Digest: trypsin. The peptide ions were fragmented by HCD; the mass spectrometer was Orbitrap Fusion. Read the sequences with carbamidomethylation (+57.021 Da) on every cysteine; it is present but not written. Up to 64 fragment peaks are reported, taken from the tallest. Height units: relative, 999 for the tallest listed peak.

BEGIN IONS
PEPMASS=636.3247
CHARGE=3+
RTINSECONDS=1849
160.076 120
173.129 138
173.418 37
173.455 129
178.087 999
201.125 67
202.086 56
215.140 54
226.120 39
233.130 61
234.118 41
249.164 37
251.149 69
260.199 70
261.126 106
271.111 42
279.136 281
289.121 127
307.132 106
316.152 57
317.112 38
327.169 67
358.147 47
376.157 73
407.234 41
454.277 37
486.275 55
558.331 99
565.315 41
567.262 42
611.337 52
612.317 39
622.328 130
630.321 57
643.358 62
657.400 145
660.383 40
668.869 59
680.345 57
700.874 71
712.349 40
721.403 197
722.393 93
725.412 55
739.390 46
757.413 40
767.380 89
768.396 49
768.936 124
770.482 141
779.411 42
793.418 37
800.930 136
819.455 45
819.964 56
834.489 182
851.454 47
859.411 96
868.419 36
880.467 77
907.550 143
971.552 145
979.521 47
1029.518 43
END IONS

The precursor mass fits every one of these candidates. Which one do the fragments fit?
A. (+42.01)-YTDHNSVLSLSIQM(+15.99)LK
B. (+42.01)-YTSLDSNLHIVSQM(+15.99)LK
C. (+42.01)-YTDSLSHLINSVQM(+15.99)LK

Answer: B
For the b and y ions, the match counts are 5 for A, 13 for B and 7 for C.

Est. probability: 0.85
Peak labels: [(260.199, "y2"), (407.234, "y3"), (622.328, "y5"), (721.403, "y6"), (834.489, "y7"), (971.552, "y8"), (486.275, "y8^2"), (643.358, "y11^2"), (700.874, "y12^2"), (757.413, "y13^2"), (800.930, "y14^2"), (851.454, "y15^2"), (307.132, "b2"), (558.331, "y5-CH4SO"), (657.400, "y6-CH4SO"), (770.482, "y7-CH4SO"), (907.550, "y8-CH4SO"), (454.277, "y8-CH4SO^2"), (668.869, "y12-CH4SO^2"), (725.412, "y13-CH4SO^2"), (819.455, "y15-CH4SO^2"), (289.121, "b2-H2O"), (376.157, "b3-H2O"), (178.087, "a1"), (279.136, "a2"), (630.321, "parent-H2O^3"), (173.129, "int(SL-CO)"), (201.125, "int(SL)"), (202.086, "int(SN)"), (316.152, "int(SLD)"), (317.112, "int(DSN)"), (819.964, "y15-CH4SO^2+i")]